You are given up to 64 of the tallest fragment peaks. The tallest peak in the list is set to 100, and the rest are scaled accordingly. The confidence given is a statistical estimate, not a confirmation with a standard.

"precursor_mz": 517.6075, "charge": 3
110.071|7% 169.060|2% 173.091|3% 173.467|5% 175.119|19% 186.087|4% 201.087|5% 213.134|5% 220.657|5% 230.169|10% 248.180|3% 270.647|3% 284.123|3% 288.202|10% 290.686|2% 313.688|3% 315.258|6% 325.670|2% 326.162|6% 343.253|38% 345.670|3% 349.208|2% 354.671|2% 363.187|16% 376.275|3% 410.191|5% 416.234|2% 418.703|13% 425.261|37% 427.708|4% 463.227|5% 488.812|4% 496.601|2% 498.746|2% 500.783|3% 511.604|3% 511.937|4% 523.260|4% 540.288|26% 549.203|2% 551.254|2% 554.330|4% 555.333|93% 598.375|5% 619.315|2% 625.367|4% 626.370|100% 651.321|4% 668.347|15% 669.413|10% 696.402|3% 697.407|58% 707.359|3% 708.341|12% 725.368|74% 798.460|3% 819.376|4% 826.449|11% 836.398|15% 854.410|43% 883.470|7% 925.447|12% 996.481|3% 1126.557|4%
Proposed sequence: [TMT6plex]-LPDAAQ[Deamidated]GQDHLR
Estimated confidence: 0.99
PTMs: a TMT 6/10/11-plex tag on the N-terminus and deamidation on Q6; Elemental formula: C63[13C]4H108N19[15N]O22; Bond coverage: 10 of 11; Protein: Peroxidase (CTHT_0054130, G0SBM7); Protein positions: 208-219; Observed mass: 1549.801 Da
Fragment ions:
* 110.07 = Imm-H
* 173.09 = internal AQ[Deamidated]-CO
* 175.12 = y1
* 186.09 = internal GQ
* 201.09 = internal AQ[Deamidated]
* 213.13 = y3^2
* 230.17 = cleaved tag
* 270.65 = y4^2
* 284.12 = internal PDA
* 288.20 = y2
* 315.26 = a1
* 325.67 = y5-H2O^2
* 326.16 = y5-NH3^2
* 343.25 = b1
* 354.67 = y6-NH3^2
* 363.19 = y6^2
* 418.70 = y7-H2O^2
* 425.26 = y3
* 427.71 = y7^2
* 463.23 = y8^2
* 498.75 = y9^2
* 511.60 = prec-H2O^3
* 511.94 = prec-NH3^3
* 523.26 = y4-NH3
* 540.29 = y4
* 555.33 = b3
* 598.38 = a4
* 626.37 = b4
* 651.32 = y5-NH3
* 668.35 = y5
* 669.41 = a5
* 697.41 = b5
* 707.36 = y6-H2O
* 708.34 = y6-NH3
* 725.37 = y6
* 826.45 = b6
* 836.40 = y7-H2O
* 854.41 = y7
* 883.47 = b7
* 925.45 = y8
* 996.48 = y9
* 1126.56 = b9

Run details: The sample analysed here came from Thermochaetoides thermophila. Recorded for this sample: strain: CGMCC 3.17990; material: mycelium; medium: CCM medium; time: 3 days growth; temperature: 30, 50 and 55 °C mixed in one TMT set; fraction: 5. Digestion: trypsin. Instrument used: Q Exactive Plus. Fragmentation used: HCD.